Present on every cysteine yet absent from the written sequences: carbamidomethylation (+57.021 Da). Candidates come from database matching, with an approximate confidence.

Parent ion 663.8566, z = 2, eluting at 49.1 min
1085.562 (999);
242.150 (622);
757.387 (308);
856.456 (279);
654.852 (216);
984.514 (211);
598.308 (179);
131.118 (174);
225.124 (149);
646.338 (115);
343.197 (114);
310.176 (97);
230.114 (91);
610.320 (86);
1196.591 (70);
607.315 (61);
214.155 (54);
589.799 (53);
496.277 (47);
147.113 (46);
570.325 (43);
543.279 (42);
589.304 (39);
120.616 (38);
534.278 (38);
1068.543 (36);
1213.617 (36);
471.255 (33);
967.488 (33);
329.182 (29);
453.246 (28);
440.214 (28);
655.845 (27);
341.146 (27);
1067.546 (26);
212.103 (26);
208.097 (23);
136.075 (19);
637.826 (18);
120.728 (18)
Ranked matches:
#1 IQTQVFNSVYK: 0.99
Mods: none; Elemental formula: C61H95N15O18; Precursor error: +0.5 ppm; Cleavages seen: 9 of 10; From protein: Pre-mRNA-splicing factor brr2 (brr2, Q9UT24); Location: 1368-1378; Order taken from the database: S8-V9
Annotation: {"imm. Y": 136.075, "y1": 147.113, "internal QT-18": 212.103, "a2": 214.155, "b2-17": 225.124, "internal QT": 230.114, "b2": 242.150, "y2": 310.176, "internal TQV": 329.182, "b3": 343.197, "b4-18": 453.246, "b4": 471.255, "y4": 496.277, "y9-18^2+": 534.278, "y9^2+": 543.279, "b5": 570.325, "y10-18^2+": 598.308, "y10^2+": 607.315, "y5": 610.320, "parent-18^2+": 654.852, "y6": 757.387, "y7": 856.456, "y8-17": 967.488, "y8": 984.514, "y9-18": 1067.546, "y9-17": 1068.543, "y9": 1085.562, "y10-17": 1196.591, "y10": 1213.617}

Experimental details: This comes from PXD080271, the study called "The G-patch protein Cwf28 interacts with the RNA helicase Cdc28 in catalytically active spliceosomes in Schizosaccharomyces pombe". In terms of species, the sample is from Schizosaccharomyces pombe. Sample conditions: strain: h- cwf28-TAP::KanMX4; genotype: Cwf28 C-terminally TAP-tagged; material: tandem affinity purification eluate from cells; treatment: bait: Cwf28-TAP; medium: YE + 5S, 32 °C; extract: tandem affinity purification, tryptic digest. The proteins had been digested by trypsin. For these measurements the instrument was LTQ Orbitrap Elite and fragmentation was done by HCD.